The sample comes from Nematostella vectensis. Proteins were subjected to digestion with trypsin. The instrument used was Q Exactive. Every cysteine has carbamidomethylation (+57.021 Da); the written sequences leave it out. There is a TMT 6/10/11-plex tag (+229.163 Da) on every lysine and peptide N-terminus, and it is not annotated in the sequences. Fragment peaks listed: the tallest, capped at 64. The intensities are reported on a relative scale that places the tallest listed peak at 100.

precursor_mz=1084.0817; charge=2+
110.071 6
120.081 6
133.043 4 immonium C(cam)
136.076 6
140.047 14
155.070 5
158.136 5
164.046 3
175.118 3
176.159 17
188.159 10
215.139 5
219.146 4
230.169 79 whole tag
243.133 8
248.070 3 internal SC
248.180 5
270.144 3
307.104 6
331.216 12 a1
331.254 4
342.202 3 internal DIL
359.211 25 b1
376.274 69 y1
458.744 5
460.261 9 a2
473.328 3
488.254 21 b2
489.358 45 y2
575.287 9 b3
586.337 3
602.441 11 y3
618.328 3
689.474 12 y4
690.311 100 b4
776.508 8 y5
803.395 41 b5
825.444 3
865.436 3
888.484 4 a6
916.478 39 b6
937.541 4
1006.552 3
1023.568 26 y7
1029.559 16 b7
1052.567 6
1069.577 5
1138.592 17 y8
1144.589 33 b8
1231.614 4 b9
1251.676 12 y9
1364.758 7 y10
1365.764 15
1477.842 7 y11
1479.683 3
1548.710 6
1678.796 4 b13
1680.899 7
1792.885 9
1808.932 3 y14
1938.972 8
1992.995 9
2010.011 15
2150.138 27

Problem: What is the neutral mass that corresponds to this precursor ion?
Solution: Neutral mass: 2166.149 Da; formula: (m/z − 1.00728) × 2.

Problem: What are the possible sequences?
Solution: EESDILLDSCSSILK
Confidence: very high